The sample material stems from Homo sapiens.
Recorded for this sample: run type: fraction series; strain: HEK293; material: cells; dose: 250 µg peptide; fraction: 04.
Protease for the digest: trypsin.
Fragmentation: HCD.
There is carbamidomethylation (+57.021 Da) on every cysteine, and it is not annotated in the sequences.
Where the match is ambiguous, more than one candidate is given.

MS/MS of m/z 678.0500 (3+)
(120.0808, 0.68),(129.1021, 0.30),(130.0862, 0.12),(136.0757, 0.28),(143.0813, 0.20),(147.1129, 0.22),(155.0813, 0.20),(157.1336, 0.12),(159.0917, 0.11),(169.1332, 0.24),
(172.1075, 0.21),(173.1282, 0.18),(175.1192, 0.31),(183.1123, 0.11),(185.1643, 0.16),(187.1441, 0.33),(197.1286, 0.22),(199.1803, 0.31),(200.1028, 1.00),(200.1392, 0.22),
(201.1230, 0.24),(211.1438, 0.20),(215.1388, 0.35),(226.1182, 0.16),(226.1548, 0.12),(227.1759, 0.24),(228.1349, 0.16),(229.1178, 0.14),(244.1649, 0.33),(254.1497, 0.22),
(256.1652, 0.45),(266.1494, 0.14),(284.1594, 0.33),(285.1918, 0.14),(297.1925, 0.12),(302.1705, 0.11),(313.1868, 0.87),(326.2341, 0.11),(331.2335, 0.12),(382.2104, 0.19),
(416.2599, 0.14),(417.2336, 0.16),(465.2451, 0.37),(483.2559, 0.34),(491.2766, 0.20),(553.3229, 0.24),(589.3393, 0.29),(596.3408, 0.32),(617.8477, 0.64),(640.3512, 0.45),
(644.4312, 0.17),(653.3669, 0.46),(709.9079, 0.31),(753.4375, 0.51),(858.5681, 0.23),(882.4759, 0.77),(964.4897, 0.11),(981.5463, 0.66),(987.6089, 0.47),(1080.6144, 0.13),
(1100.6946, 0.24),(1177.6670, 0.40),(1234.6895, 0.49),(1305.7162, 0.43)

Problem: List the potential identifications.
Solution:
1. (+43.01)-GVLSTLIAGPVVEISHQLR (confidence 90%)

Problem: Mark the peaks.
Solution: {"175.1192": "y1", "416.2599": "y3", "553.3229": "y4", "640.3512": "y5", "753.4375": "y6", "882.4759": "y7", "981.5463": "y8", "491.2766": "y8++", "1080.6144": "y9", "1177.6670": "y10", "589.3393": "y10++", "1234.6895": "y11", "617.8477": "y11++", "1305.7162": "y12", "653.3669": "y12++", "709.9079": "y13++", "200.1028": "b2", "313.1868": "b3", "382.2104": "b4-H2O", "483.2559": "b5-H2O", "596.3408": "b6-H2O", "172.1075": "a2", "285.1918": "a3", "155.0813": "int. GP", "169.1332": "int. PV-CO", "173.1282": "int. LS-CO", "183.1123": "int. LS-H2O", "187.1441": "int. TL-CO", "197.1286": "int. PV", "199.1803": "int. LI-CO", "201.1230": "int. LS", "215.1388": "int. TL", "226.1182": "int. AGP", "227.1759": "int. LI", "229.1178": "int. VE", "254.1497": "int. GPV", "284.1594": "int. LST-H2O", "302.1705": "int. LST"}

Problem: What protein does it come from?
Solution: Condensin-2 complex subunit G2 (NCAPG2, Q86XI2), residues 1006 to 1024.

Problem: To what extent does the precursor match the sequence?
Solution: Theoretical m/z = 678.0565, thus error = -9.6 ppm.

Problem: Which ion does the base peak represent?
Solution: At m/z 200.1028: b2, corresponding to the first 2 residues (GV), charge 1+.